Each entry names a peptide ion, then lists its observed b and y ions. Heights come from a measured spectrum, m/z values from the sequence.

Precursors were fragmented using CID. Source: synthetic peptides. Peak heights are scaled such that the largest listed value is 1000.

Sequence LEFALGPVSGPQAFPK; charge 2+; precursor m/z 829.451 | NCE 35
{243.134, 24} = b2
{244.166, 53} = y2
{390.202, 56} = b3
{391.234, 92} = y3
{416.222, 35} = y8^2+
{461.239, 116} = b4
{462.271, 49} = y4
{514.282, 26} = y10^2+
{542.793, 23} = y11^2+
{574.324, 222} = b5
{590.330, 11} = y5
{599.335, 35} = y12^2+
{631.345, 272} = b6
{634.854, 84} = y13^2+
{687.382, 73} = y6
{708.388, 190} = y14^2+
{728.398, 17} = b7
{744.404, 288} = y7
{914.498, 183} = b9
{930.504, 27} = y9
{971.520, 47} = b10
{1027.557, 778} = y10
{1068.572, 12} = b11
{1084.579, 1000} = y11
{1196.631, 20} = b12
{1197.663, 205} = y12
{1267.668, 85} = b13
{1268.700, 121} = y13
{1414.737, 237} = b14
{1415.768, 177} = y14
{1511.789, 13} = b15

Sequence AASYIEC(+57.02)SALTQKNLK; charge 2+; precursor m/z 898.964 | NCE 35
{260.197, 7} = y2
{374.240, 176} = y3
{393.177, 113} = b4
{458.285, 27} = y8^2+
{501.801, 17} = y9^2+
{502.335, 208} = y4
{506.261, 100} = b5
{630.393, 207} = y5
{635.304, 178} = b6
{646.337, 162} = y11^2+
{702.879, 248} = y12^2+
{712.348, 35} = b13^2+
{731.441, 817} = y6
{769.369, 186} = b14^2+
{784.411, 270} = y13^2+
{795.334, 96} = b7
{825.911, 327} = b15^2+
{827.927, 446} = y14^2+
{844.525, 657} = y7
{863.446, 336} = y15^2+
{882.366, 307} = b8
{915.562, 268} = y8
{953.403, 119} = b9
{1002.594, 436} = y9
{1066.487, 231} = b10
{1162.625, 820} = y10
{1167.535, 111} = b11
{1291.667, 1000} = y11
{1295.594, 80} = b12
{1404.752, 239} = y12
{1423.689, 59} = b13
{1537.732, 80} = b14
{1567.815, 28} = y13
{1650.816, 156} = b15
{1725.884, 8} = y15

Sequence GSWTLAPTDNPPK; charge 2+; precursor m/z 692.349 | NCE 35
{244.166, 15} = y2
{331.140, 7} = b3
{336.172, 1} = y6^2+
{341.218, 147} = y3
{384.698, 5} = y7^2+
{420.217, 1} = y8^2+
{432.188, 40} = b4
{455.261, 36} = y4
{476.759, 1} = y9^2+
{527.282, 295} = y10^2+
{545.272, 201} = b5
{570.288, 23} = y5
{616.309, 353} = b6
{620.322, 71} = y11^2+
{663.838, 15} = y12^2+
{671.336, 11} = y6
{713.362, 6} = b7
{768.389, 1000} = y7
{814.409, 5} = b8
{839.426, 907} = y8
{929.436, 22} = b9
{952.510, 126} = y9
{1043.479, 171} = b10
{1053.557, 63} = y10
{1140.532, 14} = b11
{1237.585, 3} = b12
{1239.637, 1} = y11

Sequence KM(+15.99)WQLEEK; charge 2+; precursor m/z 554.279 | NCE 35
{276.138, 370} = b2
{276.155, 370} = y2
{295.641, 2} = b4^2+
{323.674, 4} = y5^2+
{352.183, 3} = b5^2+
{405.198, 54} = y3
{416.705, 11} = b6^2+
{416.714, 11} = y6^2+
{462.217, 37} = b3
{481.226, 15} = b7^2+
{490.231, 81} = y7^2+
{518.282, 113} = y4
{590.276, 27} = b4
{646.341, 75} = y5
{703.360, 73} = b5
{832.402, 1000} = b6
{832.420, 1000} = y6
{961.445, 184} = b7
{979.455, 675} = y7

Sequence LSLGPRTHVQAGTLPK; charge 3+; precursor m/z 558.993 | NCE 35
{179.128, 21} = y3^2+
{201.123, 63} = b2
{244.166, 167} = y2
{258.163, 42} = y5^2+
{314.207, 29} = b3
{357.250, 76} = y3
{357.711, 76} = y7^2+
{363.219, 16} = b7^2+
{371.229, 50} = b4
{407.245, 122} = y8^2+
{431.748, 249} = b8^2+
{458.297, 62} = y4
{468.282, 61} = b5
{475.775, 51} = y9^2+
{481.283, 350} = b9^2+
{515.319, 250} = y5
{545.312, 339} = b10^2+
{580.830, 178} = b11^2+
{586.356, 332} = y6
{604.349, 33} = y11^2+
{609.341, 81} = b12^2+
{624.383, 22} = b6
{652.875, 392} = y12^2+
{659.865, 267} = b13^2+
{681.386, 833} = y13^2+
{714.414, 385} = y7
{716.407, 455} = b14^2+
{725.430, 110} = b7
{737.928, 1000} = y14^2+
{764.933, 52} = b15^2+
{781.444, 738} = y15^2+
{813.483, 111} = y8
{862.489, 313} = b8
{950.542, 4} = y9
{961.558, 74} = b9
{1089.616, 3} = b10
{1160.653, 4} = b11
{1318.723, 14} = b13
{1431.807, 2} = b14